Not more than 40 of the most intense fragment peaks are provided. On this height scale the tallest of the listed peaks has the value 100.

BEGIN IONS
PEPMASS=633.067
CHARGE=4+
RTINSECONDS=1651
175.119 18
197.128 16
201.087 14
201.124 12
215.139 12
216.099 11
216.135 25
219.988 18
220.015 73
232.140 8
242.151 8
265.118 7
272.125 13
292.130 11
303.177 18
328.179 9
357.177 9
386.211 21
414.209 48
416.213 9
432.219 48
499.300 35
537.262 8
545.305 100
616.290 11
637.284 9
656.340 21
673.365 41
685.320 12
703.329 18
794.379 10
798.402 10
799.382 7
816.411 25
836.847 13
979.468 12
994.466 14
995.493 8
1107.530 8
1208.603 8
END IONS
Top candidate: SKAEAESLYQSKYEELQIT[+27.9949]AGR
How sure: fairly high
Modified residues: formylation on T19
Formula: C109H173N29O40
Theoretical neutral mass: 2528.2395 Da
Intensity explained: 66%
Bonds covered: 13 of 21
Protein match: Keratin, type II cytoskeletal 1 (KRT1, P04264)
Location: 365-386
Taxon: Homo sapiens
Stretches of unproven order: S1-K2, A3-E4, A5-E6, S11-L16
Peak identities:
  175.119 y1
  232.140 y2
  303.177 y3
  432.219 y4
  545.305 y5
  673.365 y6
  216.135 b2
  416.213 b4
  616.290 b6
  703.329 b7
  816.411 b8
  979.468 b9
  1107.530 b10
  414.209 y4-H2O
  656.340 y6-NH3
  328.179 y6-H2O²⁺
  685.320 b7-H2O
  798.402 b8-H2O
  799.382 b8-NH3
  201.087 internal-AE
  201.124 internal-SL
  216.099 internal-QS
  242.151 internal-LQ
  272.125 internal-AEA
  292.130 internal-YQ

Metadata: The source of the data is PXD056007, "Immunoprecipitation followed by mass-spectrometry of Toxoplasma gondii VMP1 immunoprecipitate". The specimen is from Toxoplasma gondii RH. Sample details: strain: RH TIR1; material: tachyzoites grown in human foreskin fibroblasts; genotype: parental (RHTIR1); treatment: no auxin (IAA); time: 48 h post-infection; extract: anti-HA immunoprecipitate. Proteolysis: trypsin. The measurements used Q Exactive HF as the mass spectrometer and HCD for fragmentation.